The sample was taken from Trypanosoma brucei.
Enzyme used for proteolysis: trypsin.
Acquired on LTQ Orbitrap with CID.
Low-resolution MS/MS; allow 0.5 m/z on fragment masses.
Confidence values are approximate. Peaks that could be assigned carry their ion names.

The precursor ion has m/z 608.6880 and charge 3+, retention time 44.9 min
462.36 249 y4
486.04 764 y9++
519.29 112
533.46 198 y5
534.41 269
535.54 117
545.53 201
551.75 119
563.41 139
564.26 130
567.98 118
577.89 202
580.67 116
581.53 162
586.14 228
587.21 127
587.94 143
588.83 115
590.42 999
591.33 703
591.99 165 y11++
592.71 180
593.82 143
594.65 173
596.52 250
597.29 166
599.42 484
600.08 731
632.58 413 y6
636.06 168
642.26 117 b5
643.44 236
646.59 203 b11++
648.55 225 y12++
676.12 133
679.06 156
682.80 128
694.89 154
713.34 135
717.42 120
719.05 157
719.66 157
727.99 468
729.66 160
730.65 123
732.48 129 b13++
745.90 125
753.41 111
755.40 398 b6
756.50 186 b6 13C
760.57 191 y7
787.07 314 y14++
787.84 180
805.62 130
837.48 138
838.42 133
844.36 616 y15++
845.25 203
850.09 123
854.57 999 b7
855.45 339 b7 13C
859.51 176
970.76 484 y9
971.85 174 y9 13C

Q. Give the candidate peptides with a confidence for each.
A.
#1 HNNYILVPIKVATSVR [99%]

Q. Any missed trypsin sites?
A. Yes, 1: after K10.

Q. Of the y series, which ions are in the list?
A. y4, y5, y6, y7, y9, y11, y12, y14 and y15.

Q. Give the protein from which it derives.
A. ATP-dependent 6-phosphofructokinase (pfk, O15648), residues 419 to 434.